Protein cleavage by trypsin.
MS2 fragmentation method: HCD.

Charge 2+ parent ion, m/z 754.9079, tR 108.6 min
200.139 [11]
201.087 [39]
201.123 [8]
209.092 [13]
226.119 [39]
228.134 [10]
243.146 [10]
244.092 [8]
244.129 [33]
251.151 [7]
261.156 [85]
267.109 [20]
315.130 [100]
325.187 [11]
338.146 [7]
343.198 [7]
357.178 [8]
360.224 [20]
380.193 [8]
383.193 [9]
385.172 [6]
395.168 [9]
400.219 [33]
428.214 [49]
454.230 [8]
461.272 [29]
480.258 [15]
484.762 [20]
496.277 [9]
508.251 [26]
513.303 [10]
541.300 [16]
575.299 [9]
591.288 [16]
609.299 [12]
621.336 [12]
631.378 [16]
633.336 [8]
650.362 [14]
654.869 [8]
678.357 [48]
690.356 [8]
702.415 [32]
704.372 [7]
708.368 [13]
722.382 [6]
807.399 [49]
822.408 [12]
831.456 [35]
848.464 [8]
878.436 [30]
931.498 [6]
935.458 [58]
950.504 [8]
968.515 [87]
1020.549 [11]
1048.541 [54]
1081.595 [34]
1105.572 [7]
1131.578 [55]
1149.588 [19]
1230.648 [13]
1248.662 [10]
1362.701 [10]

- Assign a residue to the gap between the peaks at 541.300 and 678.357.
  Taking the difference yields 137.057, in agreement with histidine (H), residue mass 137.059.

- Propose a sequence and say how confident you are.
  AENLLHEAGITVNK
Est. probability: 0.99

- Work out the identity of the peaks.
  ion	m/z
NL-CO internal	200.139
b2	201.087
TV internal	201.123
NL internal	228.134
y2-H2O	243.146
EN internal	244.092
y2-NH3	244.129
LH internal	251.151
y2	261.156
HE internal	267.109
b3	315.130
HEA internal	338.146
y3-NH3	343.198
ENL internal	357.178
y3	360.224
LHE internal	380.193
HEAG internal	395.168
a4	400.219
b4	428.214
y4	461.272
y9²⁺	484.762
a5	513.303
b5	541.300
b11²⁺	575.299
y6	631.378
a6	650.362
y12²⁺	654.869
b6	678.357
y7	702.415
b7	807.399
y8	831.456
b8	878.436
b9	935.458
y9-H2O	950.504
y9	968.515
a10	1020.549
b10	1048.541
y10	1081.595
b11-H2O	1131.578
b11	1149.588
b12-H2O	1230.648
b12	1248.662
b13	1362.701

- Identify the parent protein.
  Serine hydroxymethyltransferase (glyA, Q8KC36), residues 348 to 361.

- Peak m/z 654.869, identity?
  The signal at m/z 654.869 is annotated y12²⁺: the last 12 residues (NLLHEAGITVNK), charge 2+.